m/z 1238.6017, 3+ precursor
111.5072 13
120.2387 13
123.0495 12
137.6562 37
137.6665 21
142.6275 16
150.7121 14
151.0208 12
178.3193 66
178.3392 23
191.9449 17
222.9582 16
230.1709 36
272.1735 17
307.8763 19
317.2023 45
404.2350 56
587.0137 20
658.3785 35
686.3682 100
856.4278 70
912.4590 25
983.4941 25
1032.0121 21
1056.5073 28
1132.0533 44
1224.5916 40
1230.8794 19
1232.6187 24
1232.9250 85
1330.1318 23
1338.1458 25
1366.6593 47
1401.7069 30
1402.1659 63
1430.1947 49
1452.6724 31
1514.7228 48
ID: [TMT6plex]-SSPGQPEAGPEGAQERPSQAAPAVEAEGPGSSQAPR, good, 90%
Mods: a TMT 6/10/11-plex tag on the N-terminus
Monoisotopic mass: 3712.7880 Da
Precursor mass error: -1.3 ppm
Matched intensity: 46%
From protein: Alpha-taxilin (TXLNA, P40222)
Neutral mass: 3712.783 Da
Stretches of unproven order: P3-Q5, P6-E7, G9-E11, G12-E15, R16-E25, A26-E27, G28-A34, P35-R36
Ion assignments: 230.17 intact tag, 272.17 y2, 317.20 b1, 404.24 b2, 686.37 b5, 856.43 y9, 912.46 b7, 983.49 b8, 1032.01 y21²⁺, 1056.51 y11, 1224.59 y25²⁺, 1232.93 precursor-NH3³⁺, 1514.72 y31²⁺

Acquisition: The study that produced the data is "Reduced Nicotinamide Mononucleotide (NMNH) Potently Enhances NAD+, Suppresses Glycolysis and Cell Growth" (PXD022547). The origin of the sample is Homo sapiens. Digest: trypsin. Acquisition details: instrument Orbitrap Fusion Lumos, fragmentation HCD.